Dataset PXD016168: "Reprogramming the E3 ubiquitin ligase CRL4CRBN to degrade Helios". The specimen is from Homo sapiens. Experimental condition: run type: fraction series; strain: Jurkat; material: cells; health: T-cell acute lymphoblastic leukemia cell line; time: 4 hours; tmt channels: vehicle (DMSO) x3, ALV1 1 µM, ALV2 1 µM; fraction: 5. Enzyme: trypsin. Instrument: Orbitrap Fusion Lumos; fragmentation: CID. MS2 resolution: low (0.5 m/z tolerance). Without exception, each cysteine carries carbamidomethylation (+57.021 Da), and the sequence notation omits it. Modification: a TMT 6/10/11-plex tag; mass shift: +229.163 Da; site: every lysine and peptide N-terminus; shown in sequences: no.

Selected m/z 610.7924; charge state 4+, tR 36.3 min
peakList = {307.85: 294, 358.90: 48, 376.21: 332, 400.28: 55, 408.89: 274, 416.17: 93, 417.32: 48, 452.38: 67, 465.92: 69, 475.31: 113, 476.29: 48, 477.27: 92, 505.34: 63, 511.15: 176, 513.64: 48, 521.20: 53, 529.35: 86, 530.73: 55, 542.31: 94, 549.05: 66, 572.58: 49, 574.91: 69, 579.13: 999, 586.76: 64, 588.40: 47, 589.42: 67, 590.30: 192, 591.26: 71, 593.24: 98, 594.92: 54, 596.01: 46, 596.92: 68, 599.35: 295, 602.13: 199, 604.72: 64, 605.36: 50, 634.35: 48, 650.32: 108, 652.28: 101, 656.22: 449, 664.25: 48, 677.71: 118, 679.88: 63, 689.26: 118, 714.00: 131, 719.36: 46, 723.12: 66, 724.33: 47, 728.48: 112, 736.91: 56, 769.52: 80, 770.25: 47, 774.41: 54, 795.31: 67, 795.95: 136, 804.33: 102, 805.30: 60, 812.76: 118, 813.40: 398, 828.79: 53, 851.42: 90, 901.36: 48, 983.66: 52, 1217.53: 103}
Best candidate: CMMAQYN(deam)RHDSPEDVK (confidence 0.90)
Chemical formula: C96[13C]8H164N26[15N]2O33S3 | Calculated mass: 2439.1387 Da | Precursor error: +0.7 ppm | Cleavages seen: 10 of 15 | Protein: Stress-induced-phosphoprotein 1 (STIP1, P31948) | Species: Homo sapiens
Fragment annotation: 376.21 y1, 475.31 y2, 590.30 y3, 719.36 y4, 408.89 y5 2+, 452.38 y6 2+, 714.00 y10 2+, 795.31 y11 2+, 521.20 b2, 652.28 b3, 851.42 b5, 769.52 b10 2+, 812.76 b11 2+, 542.31 b11 3+, 983.66 b14 2+, 689.26 b15 3+, 656.22 y9 2+ or b14 3+, 804.33 b11-NH3 2+ or b11-H2O 2+, 476.29 y2 M+1, 591.26 y3 M+1